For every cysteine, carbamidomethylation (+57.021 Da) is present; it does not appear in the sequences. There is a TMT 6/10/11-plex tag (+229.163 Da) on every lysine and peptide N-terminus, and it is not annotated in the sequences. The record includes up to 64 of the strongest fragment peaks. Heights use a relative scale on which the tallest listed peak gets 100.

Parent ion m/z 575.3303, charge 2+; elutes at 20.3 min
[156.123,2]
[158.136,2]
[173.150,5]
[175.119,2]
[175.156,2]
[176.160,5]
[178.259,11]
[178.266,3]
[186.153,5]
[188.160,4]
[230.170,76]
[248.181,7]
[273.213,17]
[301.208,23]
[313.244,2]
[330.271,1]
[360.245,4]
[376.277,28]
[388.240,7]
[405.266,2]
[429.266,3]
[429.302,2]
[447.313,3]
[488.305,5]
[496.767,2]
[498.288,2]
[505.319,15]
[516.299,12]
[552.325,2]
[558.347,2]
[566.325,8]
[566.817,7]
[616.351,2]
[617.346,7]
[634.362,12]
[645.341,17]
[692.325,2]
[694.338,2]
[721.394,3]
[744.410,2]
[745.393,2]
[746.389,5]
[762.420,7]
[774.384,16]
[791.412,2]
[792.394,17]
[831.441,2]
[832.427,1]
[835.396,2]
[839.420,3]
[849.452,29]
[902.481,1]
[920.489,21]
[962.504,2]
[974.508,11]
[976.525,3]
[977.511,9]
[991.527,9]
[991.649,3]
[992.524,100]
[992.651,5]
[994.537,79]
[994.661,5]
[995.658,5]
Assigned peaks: y1 at 376.277 | y2 at 505.319 | y4 at 721.394 | y6 at 849.452 | b1 at 301.208 | b3 at 429.266 | b5 at 645.341 | b6 at 774.384 | y6-H2O at 831.441 | y6-NH3 at 832.427 | a1 at 273.213 | a5 at 617.346 | a6 at 746.389 | parent-H2O++ at 566.325 | parent-NH3++ at 566.817 | intact tag at 230.170
Leading candidate: AAGTDEK - 65%

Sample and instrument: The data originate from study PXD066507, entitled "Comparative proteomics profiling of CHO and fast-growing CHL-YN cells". Species: Cricetulus griseus. Sample details: tmt channels: CHO-K1-IgG cells, CHL-YN-IgG cells, lung tissue (triplicates); fraction: 24. Peptides were produced with trypsin as the protease. MS/MS on Orbitrap Fusion Lumos, fragmentation by HCD.